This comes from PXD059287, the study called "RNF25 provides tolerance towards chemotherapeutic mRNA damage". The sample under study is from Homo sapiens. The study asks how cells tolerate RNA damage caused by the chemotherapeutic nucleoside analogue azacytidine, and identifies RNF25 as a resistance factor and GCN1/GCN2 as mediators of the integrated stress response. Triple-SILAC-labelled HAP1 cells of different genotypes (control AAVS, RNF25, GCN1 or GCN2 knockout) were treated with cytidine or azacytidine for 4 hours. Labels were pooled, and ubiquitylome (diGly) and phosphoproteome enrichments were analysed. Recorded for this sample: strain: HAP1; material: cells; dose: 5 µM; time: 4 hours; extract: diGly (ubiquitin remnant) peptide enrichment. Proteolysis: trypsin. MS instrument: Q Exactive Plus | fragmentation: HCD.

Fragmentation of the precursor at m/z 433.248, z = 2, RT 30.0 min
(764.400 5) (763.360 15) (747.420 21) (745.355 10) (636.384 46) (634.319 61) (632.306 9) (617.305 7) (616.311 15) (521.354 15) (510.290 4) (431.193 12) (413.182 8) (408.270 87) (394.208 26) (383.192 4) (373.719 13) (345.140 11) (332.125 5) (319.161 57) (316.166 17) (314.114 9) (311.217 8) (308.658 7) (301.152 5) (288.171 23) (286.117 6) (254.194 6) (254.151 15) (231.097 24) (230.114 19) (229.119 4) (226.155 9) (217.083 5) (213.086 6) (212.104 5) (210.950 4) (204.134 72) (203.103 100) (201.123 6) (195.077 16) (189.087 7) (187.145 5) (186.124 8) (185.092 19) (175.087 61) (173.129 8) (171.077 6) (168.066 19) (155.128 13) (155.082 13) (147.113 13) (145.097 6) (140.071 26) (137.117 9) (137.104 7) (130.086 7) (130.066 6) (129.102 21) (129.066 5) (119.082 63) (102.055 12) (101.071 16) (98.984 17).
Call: TQDLPGVK[+8.0142] (almost certain, 99%)
Modifications: a heavy SILAC label on K8; Chemical formula: C31[13C]6H64N8[15N]2O13; Intensity explained: 25%; Bond coverage: 6 of 7; From protein: Small ribosomal subunit protein uS12m (MRPS12, O15235); Residues: 115-122; Organism: Homo sapiens; Precursor neutral mass: 864.481 Da
Marked peaks: 101.07 = imm Q; 137.12 = y1-18; 155.13 = y1; 212.10 = b2-18; 213.09 = b2-17; 230.11 = b2; 254.15 = int(PGV); 254.19 = y2; 311.22 = y3; 345.14 = b3; 373.72 = y7-18^2; 383.19 = int(DLPG); 408.27 = y4; 521.35 = y5; 636.38 = y6; 747.42 = y7-17